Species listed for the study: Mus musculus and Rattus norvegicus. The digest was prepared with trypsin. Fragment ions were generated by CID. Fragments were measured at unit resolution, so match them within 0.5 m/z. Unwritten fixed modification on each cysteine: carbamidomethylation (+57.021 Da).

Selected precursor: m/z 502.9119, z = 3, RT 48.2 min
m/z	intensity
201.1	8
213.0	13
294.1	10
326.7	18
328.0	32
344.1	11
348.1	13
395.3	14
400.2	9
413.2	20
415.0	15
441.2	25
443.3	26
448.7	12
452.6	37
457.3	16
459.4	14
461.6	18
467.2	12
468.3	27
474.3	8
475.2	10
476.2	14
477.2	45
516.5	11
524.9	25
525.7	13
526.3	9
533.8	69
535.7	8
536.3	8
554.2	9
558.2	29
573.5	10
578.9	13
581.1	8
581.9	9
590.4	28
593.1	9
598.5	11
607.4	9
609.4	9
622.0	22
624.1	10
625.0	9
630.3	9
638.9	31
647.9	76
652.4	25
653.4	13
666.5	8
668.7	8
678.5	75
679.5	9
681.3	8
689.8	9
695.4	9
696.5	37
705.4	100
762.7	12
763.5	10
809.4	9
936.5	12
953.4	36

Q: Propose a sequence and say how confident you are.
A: PDDILGSNHTYFK 99%

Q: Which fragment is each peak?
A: y2 294.1; y3 457.3; y4 558.2; y5 695.4; y5++ 348.1; y6 809.4; y7++ 448.7; y8 953.4; y8++ 477.2; y9++ 533.8; y10++ 590.4; y11++ 647.9; y12++ 705.4; b2 213.0; b3 328.0; b4 441.2; b5 554.2; b9++ 475.2; b11++ 607.4; y10-H2O++ 581.1; y11-H2O++ 638.9; b5-H2O 536.3; a4 413.2

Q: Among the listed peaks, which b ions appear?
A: b2, b3, b4, b5, b9 and b11.

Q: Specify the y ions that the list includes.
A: y2, y3, y4, y5, y6, y7, y8, y9, y10, y11 and y12.

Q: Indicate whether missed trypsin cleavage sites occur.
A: No missed cleavages.